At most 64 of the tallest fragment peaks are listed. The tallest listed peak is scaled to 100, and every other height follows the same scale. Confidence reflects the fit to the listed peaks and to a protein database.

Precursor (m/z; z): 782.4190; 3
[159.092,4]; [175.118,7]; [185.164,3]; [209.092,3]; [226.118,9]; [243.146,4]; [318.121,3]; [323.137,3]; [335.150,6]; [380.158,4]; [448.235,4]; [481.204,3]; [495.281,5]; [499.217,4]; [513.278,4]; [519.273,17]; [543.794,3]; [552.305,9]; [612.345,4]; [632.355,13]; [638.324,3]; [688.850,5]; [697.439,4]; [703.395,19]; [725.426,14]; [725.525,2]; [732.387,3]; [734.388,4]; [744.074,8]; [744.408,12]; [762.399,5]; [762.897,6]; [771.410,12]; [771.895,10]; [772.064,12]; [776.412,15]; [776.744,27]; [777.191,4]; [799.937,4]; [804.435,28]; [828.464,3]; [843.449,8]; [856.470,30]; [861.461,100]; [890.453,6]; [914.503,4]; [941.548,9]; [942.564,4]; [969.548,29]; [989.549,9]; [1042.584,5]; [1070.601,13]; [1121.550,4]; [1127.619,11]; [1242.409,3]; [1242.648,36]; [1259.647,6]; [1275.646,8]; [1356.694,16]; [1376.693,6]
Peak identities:
y(1) +R 175.118
y(2) +C(cam) 335.150
y(3) +I 448.235
y(4) +A 519.273
y(5) +I 632.355
y(6) +A 703.395
y(7) +T 804.435
y(8) +G 861.461
y(9) +K 989.549
y(9) 2+ 495.281
y(10) 2+ +N 552.305
y(12) +GD 1275.646
y(12) 2+ 638.324
y(13) +T 1376.693
y(13) 2+ 688.850
y(21) 3+ 744.074
b(5) 513.278
b(6) +V 612.345
b(7) +I 725.426
b(8) +M 856.470
b(9) +I 969.548
b(10) +T 1070.601
b(11) +G 1127.619
b(12) +D 1242.648
b(13) +N 1356.694
b(15) 2+ +KG 771.410
y(2)-NH3 318.121
y(8)-H2O 843.449
y(10)-NH3 2+ 543.794
y(19)-H2O 2+ 1042.584
b(14)-NH3 2+ 734.388
b(15)-H2O 2+ 762.399
b(15)-NH3 2+ 762.897
a(7) 697.439
precursor-H2O 3+ 776.412
precursor-NH3 3+ 776.744
int(NK) 243.146
y(21) 3+ M+1 744.408
Ranking:
#1 DAGIRVIMITGDNKGTAIAIC(cam)R: 99%
Molecular formula: C98H173N31O31S2; Calculated mass: 2344.2355 Da; Precursor mass error: -0.1 ppm; Explained intensity: 83%; Cleavages seen: 18 of 21; Source protein: Sarcoplasmic/endoplasmic reticulum calcium ATPase 1 (Atp2a1, Q8R429); Location: 616-637; Protein's organism: Mus musculus; Neutral mass: 2344.235 Da; Order not shown by the fragments: A2-R5

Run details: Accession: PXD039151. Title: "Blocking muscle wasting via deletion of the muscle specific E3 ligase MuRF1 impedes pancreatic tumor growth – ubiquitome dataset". organism=Mus musculus. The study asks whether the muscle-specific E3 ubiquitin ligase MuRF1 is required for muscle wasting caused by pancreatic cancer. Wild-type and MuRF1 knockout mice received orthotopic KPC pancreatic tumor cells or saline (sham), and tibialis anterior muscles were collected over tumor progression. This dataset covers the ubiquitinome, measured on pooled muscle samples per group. Sample details: material: tibialis anterior muscle (pooled); extract: diGly (K-ε-GG) ubiquitin remnant peptide enrichment. Peptides were produced with trypsin as the protease. Acquisition: HCD on Orbitrap Fusion Lumos.